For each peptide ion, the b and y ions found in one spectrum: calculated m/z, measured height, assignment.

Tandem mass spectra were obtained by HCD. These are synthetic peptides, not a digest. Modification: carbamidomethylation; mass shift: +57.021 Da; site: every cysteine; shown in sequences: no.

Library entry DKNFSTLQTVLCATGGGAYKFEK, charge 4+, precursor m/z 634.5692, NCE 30
x = 147.113 y = 50 assignment = y1
x = 244.129 y = 14 assignment = b2
x = 358.172 y = 7 assignment = b3
x = 403.706 y = 4 assignment = b7(2+)
x = 423.224 y = 14 assignment = y3
x = 430.205 y = 4 assignment = y12(3+)
x = 467.899 y = 14 assignment = y13(3+)
x = 478.745 y = 10 assignment = y9(2+)
x = 505.241 y = 11 assignment = b4
x = 518.259 y = 15 assignment = b9(2+)
x = 529.269 y = 19 assignment = y10(2+)
x = 551.319 y = 5 assignment = y4
x = 564.788 y = 24 assignment = y11(2+)
x = 592.273 y = 5 assignment = b5
x = 644.803 y = 92 assignment = y12(2+)
x = 693.320 y = 32 assignment = b6
x = 701.345 y = 100 assignment = y13(2+)
x = 714.382 y = 13 assignment = y5
x = 750.879 y = 25 assignment = y14(2+)
x = 785.419 y = 10 assignment = y6
x = 801.403 y = 54 assignment = y15(2+)
x = 806.404 y = 16 assignment = b7
x = 807.414 y = 8 assignment = y22(3+)
x = 865.433 y = 26 assignment = y16(2+)
x = 899.462 y = 10 assignment = y8
x = 956.484 y = 21 assignment = y9
x = 1035.510 y = 8 assignment = b9
x = 1057.531 y = 15 assignment = y10
x = 1128.568 y = 14 assignment = y11
x = 1134.579 y = 7 assignment = b10

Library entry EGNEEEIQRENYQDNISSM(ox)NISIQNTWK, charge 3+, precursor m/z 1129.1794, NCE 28
x = 147.113 y = 9 assignment = y1
x = 187.071 y = 6 assignment = b2
x = 301.114 y = 12 assignment = b3
x = 333.192 y = 21 assignment = y2
x = 430.157 y = 7 assignment = b4
x = 434.240 y = 17 assignment = y3
x = 548.283 y = 28 assignment = y4
x = 664.789 y = 4 assignment = b11(2+)
x = 676.341 y = 34 assignment = y5
x = 688.242 y = 5 assignment = b6
x = 789.425 y = 18 assignment = y6
x = 867.864 y = 6 assignment = b14(2+)
x = 876.457 y = 100 assignment = y7
x = 924.885 y = 9 assignment = b15(2+)
x = 981.427 y = 14 assignment = b16(2+)
x = 989.541 y = 18 assignment = y8
x = 1085.486 y = 16 assignment = b9
x = 1086.505 y = 5 assignment = y18(2+)
x = 1103.584 y = 21 assignment = y9
x = 1214.528 y = 11 assignment = b10
x = 1229.077 y = 5 assignment = y20(2+)
x = 1250.620 y = 6 assignment = y10
x = 1328.571 y = 17 assignment = b11
x = 1337.652 y = 17 assignment = y11
x = 1349.648 y = 5 assignment = y22(2+)
x = 1424.684 y = 42 assignment = y12
x = 1478.691 y = 4 assignment = y24(2+)
x = 1491.635 y = 19 assignment = b12
x = 1537.768 y = 5 assignment = y13
x = 1619.693 y = 5 assignment = b13
x = 1734.720 y = 7 assignment = b14
x = 1961.847 y = 5 assignment = b16

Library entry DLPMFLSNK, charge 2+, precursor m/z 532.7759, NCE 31
x = 147.113 y = 3 assignment = y1
x = 229.118 y = 6 assignment = b2
x = 261.156 y = 4 assignment = y2
x = 326.171 y = 2 assignment = b3
x = 348.188 y = 10 assignment = y3
x = 370.194 y = 1 assignment = y6(2+)
x = 418.720 y = 100 assignment = y7(2+)
x = 461.272 y = 9 assignment = y4
x = 475.262 y = 1 assignment = y8(2+)
x = 608.340 y = 40 assignment = y5
x = 739.381 y = 23 assignment = y6
x = 836.433 y = 47 assignment = y7

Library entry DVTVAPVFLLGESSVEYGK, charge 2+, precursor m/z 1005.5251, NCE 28
x = 147.113 y = 2 assignment = y1
x = 204.134 y = 8 assignment = y2
x = 215.103 y = 9 assignment = b2
x = 316.150 y = 27 assignment = b3
x = 367.198 y = 9 assignment = y3
x = 415.219 y = 27 assignment = b4
x = 478.222 y = 1 assignment = y9(2+)
x = 486.256 y = 25 assignment = b5
x = 496.240 y = 8 assignment = y4
x = 583.309 y = 2 assignment = b6
x = 595.309 y = 3 assignment = y5
x = 682.341 y = 5 assignment = y6
x = 762.901 y = 22 assignment = y14(2+)
x = 769.373 y = 8 assignment = y7
x = 798.419 y = 14 assignment = y15(2+)
x = 829.445 y = 2 assignment = b8
x = 898.415 y = 8 assignment = y8
x = 942.529 y = 4 assignment = b9
x = 955.437 y = 42 assignment = y9
x = 1055.614 y = 2 assignment = b10
x = 1068.521 y = 21 assignment = y10
x = 1181.605 y = 13 assignment = y11
x = 1328.673 y = 17 assignment = y12
x = 1427.742 y = 4 assignment = y13
x = 1524.794 y = 100 assignment = y14
x = 1595.832 y = 28 assignment = y15
x = 1694.900 y = 2 assignment = y16

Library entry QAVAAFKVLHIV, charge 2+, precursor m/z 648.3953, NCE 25
x = 200.103 y = 60 assignment = b2
x = 231.170 y = 29 assignment = y2
x = 299.171 y = 85 assignment = b3
x = 368.229 y = 33 assignment = y3
x = 370.208 y = 19 assignment = b4
x = 441.246 y = 6 assignment = b5
x = 481.313 y = 8 assignment = y4
x = 533.314 y = 88 assignment = b10(2+)
x = 548.847 y = 31 assignment = y10(2+)
x = 580.382 y = 19 assignment = y5
x = 584.366 y = 11 assignment = y11(2+)
x = 589.856 y = 100 assignment = b11(2+)
x = 708.477 y = 26 assignment = y6
x = 815.477 y = 8 assignment = b8
x = 855.545 y = 42 assignment = y7
x = 926.582 y = 44 assignment = y8
x = 928.561 y = 7 assignment = b9
x = 997.619 y = 78 assignment = y9
x = 1065.620 y = 8 assignment = b10
x = 1096.688 y = 34 assignment = y10

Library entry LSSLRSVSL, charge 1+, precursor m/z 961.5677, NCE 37
x = 201.123 y = 20 assignment = b2
x = 288.155 y = 17 assignment = b3
x = 557.341 y = 30 assignment = b5
x = 644.373 y = 9 assignment = b6
x = 761.452 y = 8 assignment = y7
x = 830.473 y = 15 assignment = b8
x = 848.484 y = 100 assignment = y8

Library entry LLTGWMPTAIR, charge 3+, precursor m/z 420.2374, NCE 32
x = 175.119 y = 38 assignment = y1
x = 227.175 y = 46 assignment = b2
x = 279.174 y = 10 assignment = y5(2+)
x = 288.203 y = 11 assignment = y2
x = 328.223 y = 2 assignment = b3
x = 359.240 y = 24 assignment = y3
x = 460.288 y = 24 assignment = y4
x = 557.341 y = 100 assignment = y5
x = 688.381 y = 23 assignment = y6
x = 874.460 y = 2 assignment = y7
x = 931.482 y = 4 assignment = y8

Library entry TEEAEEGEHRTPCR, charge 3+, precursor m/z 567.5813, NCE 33
x = 231.098 y = 31 assignment = b2
x = 506.741 y = 24 assignment = y8(2+)
x = 571.262 y = 22 assignment = y9(2+)
x = 635.783 y = 27 assignment = y10(2+)
x = 671.302 y = 45 assignment = y11(2+)
x = 735.823 y = 100 assignment = y12(2+)
x = 800.344 y = 13 assignment = y13(2+)

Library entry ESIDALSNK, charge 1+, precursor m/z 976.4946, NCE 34
x = 147.113 y = 12 assignment = y1
x = 217.082 y = 11 assignment = b2
x = 261.156 y = 32 assignment = y2
x = 330.166 y = 11 assignment = b3
x = 348.188 y = 100 assignment = y3
x = 445.193 y = 23 assignment = b4
x = 461.272 y = 48 assignment = y4
x = 516.230 y = 44 assignment = b5
x = 532.309 y = 54 assignment = y5
x = 629.314 y = 12 assignment = b6
x = 647.336 y = 28 assignment = y6
x = 716.346 y = 5 assignment = b7
x = 760.420 y = 8 assignment = y7
x = 830.389 y = 2 assignment = b8
x = 847.452 y = 4 assignment = y8

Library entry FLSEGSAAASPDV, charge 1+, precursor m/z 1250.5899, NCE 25
x = 261.160 y = 2 assignment = b2
x = 330.166 y = 42 assignment = y3
x = 348.192 y = 3 assignment = b3
x = 417.198 y = 25 assignment = y4
x = 477.234 y = 4 assignment = b4
x = 488.235 y = 5 assignment = y5
x = 534.256 y = 6 assignment = b5
x = 559.272 y = 13 assignment = y6
x = 621.288 y = 8 assignment = b6
x = 630.309 y = 17 assignment = y7
x = 692.325 y = 25 assignment = b7
x = 717.341 y = 8 assignment = y8
x = 763.362 y = 54 assignment = b8
x = 774.363 y = 12 assignment = y9
x = 834.399 y = 62 assignment = b9
x = 903.405 y = 100 assignment = y10
x = 921.431 y = 88 assignment = b10
x = 990.437 y = 11 assignment = y11
x = 1133.511 y = 5 assignment = b12